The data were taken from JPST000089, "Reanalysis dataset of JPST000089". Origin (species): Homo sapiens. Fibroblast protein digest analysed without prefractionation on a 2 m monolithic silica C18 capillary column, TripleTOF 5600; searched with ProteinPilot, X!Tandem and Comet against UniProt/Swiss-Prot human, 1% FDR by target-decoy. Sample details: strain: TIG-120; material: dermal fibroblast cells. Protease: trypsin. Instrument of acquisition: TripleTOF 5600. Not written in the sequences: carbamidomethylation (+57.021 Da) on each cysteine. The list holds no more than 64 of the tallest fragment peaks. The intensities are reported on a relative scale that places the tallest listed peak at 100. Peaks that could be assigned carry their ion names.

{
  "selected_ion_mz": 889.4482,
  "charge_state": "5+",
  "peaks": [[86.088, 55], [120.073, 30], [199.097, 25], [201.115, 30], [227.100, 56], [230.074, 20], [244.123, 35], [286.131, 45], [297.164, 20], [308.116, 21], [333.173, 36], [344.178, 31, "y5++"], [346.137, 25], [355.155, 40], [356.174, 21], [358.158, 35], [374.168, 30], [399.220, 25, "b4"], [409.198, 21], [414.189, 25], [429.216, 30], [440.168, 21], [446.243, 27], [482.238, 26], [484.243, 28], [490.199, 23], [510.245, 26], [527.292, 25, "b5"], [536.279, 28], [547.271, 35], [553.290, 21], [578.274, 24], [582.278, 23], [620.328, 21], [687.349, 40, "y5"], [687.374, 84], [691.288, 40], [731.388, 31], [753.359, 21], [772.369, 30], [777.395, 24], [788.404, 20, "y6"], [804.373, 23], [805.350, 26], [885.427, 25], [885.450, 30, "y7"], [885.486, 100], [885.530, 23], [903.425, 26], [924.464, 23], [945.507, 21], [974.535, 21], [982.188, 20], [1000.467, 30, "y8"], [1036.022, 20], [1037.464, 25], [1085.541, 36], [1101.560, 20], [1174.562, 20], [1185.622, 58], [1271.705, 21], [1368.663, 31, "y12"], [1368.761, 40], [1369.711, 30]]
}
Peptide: GLDLQGFLNDLENAPEFSIVVLHACAHNPTGIDPTPEQWK, probability 60%; else anything else, probability 40%
Observed mass: 4442.205 Da